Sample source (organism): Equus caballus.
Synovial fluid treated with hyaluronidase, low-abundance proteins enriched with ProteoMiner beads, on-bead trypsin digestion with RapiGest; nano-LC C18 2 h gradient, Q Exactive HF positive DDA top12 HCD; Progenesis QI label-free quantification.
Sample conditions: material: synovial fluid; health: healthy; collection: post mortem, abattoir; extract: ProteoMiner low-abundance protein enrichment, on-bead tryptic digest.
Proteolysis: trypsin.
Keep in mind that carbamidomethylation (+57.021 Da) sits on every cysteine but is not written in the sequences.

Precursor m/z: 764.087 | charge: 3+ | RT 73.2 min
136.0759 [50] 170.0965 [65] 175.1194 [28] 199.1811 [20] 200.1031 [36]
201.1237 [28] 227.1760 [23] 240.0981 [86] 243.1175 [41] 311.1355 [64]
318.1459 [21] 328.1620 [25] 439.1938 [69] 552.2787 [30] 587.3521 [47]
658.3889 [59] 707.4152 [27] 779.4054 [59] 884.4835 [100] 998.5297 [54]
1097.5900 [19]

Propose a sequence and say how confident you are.
1. (-17.03)-QQAQLNLSTLLVNPEAPTLTR 99%

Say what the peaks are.
175.12 (y1) | 587.35 (y5) | 658.39 (y6) | 884.48 (y8) | 998.53 (y9) | 1097.59 (y10) | 240.10 (b2) | 311.14 (b3) | 439.19 (b4) | 552.28 (b5) | 779.41 (b7) | 199.18 (int(LL-CO)) | 200.10 (int(QA)) | 201.12 (int(LS)) | 227.18 (int(LL)) | 328.16 (int(QAQ))